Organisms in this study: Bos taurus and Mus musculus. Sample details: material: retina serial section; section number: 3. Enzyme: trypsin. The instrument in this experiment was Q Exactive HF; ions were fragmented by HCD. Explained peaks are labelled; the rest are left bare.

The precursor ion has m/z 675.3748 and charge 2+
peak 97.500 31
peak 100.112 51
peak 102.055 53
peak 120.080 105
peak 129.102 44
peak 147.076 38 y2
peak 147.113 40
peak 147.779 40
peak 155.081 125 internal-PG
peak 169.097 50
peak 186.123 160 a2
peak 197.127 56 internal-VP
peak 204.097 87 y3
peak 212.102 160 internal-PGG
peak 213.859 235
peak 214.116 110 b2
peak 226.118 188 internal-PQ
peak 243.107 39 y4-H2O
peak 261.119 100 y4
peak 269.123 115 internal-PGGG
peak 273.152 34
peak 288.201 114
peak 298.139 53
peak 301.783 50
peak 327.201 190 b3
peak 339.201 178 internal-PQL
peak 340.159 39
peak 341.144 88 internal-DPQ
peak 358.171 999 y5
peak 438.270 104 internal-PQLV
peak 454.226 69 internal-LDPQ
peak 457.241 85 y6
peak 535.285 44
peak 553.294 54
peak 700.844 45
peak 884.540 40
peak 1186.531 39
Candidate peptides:
#1 NVLLDPQLVPGGGA (prob. 99%)
Elemental formula: C60H100N16O19; Precursor mass error: -0.0 ppm; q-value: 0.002; Measured neutral mass: 1348.735 Da; Peptide ends: one end was not made by the enzyme; Residues whose order the peaks leave open: N1-V2, L4-L8, G13-A14